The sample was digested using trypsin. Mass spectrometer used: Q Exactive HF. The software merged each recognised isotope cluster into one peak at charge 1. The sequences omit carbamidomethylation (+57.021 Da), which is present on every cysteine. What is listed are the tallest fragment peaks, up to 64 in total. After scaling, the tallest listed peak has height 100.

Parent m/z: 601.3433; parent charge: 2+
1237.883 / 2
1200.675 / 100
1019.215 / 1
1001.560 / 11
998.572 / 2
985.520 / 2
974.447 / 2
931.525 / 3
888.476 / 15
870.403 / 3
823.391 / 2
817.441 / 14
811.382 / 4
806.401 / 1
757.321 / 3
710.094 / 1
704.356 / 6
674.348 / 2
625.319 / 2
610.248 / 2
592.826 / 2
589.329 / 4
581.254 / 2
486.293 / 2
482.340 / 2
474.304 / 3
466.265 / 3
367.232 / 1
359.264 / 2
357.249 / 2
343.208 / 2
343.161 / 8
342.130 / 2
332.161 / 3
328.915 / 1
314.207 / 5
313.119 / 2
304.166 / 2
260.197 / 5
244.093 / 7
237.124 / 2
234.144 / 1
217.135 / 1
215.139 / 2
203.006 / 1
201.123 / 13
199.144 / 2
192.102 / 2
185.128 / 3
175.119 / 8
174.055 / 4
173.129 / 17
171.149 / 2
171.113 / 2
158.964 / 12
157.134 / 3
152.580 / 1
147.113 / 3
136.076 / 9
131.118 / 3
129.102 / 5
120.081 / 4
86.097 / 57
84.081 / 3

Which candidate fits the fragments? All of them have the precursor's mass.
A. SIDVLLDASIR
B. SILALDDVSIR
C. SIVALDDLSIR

Answer: B
Ion types: b and y; matched: 3 for A, 9 for B and 3 for C.

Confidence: 99%
Labelled peaks: 86.097 is immonium L/I | 173.129 is a(2) | 888.476 is y(8) | 817.441 is y(7) | 201.123 is b(2) | 1001.560 is y(9) | 175.119 is y(1) | 704.356 is y(6) | 314.207 is b(3) | 589.329 is y(5) | 474.304 is y(4) | 592.826 is precursor-NH3 2+ | 367.232 is b(4)-H2O